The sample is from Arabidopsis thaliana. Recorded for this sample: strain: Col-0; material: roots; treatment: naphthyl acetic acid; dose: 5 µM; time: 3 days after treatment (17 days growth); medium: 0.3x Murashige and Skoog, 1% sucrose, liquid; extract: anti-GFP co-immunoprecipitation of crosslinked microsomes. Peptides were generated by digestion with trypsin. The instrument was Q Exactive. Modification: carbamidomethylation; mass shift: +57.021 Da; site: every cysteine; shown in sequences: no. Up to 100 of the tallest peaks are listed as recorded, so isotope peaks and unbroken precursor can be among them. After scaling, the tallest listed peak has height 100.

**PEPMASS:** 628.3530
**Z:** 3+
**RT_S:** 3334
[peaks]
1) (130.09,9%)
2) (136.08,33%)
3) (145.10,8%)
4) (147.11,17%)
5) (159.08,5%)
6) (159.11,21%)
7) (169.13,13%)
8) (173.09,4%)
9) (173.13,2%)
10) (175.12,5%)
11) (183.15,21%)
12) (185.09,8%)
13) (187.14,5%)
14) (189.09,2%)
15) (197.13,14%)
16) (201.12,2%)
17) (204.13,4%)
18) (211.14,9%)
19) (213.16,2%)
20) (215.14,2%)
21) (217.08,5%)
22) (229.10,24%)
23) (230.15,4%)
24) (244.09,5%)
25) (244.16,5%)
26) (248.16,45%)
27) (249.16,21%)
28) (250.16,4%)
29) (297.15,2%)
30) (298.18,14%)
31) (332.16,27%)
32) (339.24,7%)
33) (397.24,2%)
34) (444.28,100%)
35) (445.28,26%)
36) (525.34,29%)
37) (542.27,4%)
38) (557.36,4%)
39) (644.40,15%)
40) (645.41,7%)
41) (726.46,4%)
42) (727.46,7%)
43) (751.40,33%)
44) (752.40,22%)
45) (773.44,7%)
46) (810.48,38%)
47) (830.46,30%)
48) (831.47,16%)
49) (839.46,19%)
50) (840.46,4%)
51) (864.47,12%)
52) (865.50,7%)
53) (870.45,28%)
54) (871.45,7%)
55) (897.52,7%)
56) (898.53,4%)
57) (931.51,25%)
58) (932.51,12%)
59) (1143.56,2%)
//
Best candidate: PLKVDQSALTGESLPVTK [firm, 99%]
Modified residues: none
Theoretical neutral mass: 1882.0411 Da
Share of listed intensity explained: 61%
Cleavages seen: 11 of 17
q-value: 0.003
Measured neutral mass: 1882.037 Da
Cleavage: one end was not made by the enzyme
Order not fixed by the main ion series: P1-L2, V4-A8, P15-V16
Annotation: y1 at 147.11 | y2 at 248.16 | y4 at 444.28 | y5 at 557.36 | y6 at 644.40 | y7 at 773.44 | y8 at 830.46 | y9 at 931.51 | b2 at 211.14 | b3 at 339.24 | b8 at 839.46 | y1-NH3 at 130.09 | y2-H2O at 230.15 | b7-NH3 at 751.40 | a2 at 183.15 | int(SA) at 159.08 | int(PV-CO) at 169.13 | int(SL-CO) at 173.13 | int(LT-CO) at 187.14 | int(ES-CO) at 189.09 | int(PV) at 197.13 | int(SL) at 201.12 | int(LT) at 215.14 | int(ES) at 217.08 | int(DQ) at 244.09 | int(SLP) at 298.18 | y4 isotope at 445.28 | y6 isotope at 645.41 | b7-NH3 isotope at 752.40 | y8 isotope at 831.47 | b8 isotope at 840.46 | y9 isotope at 932.51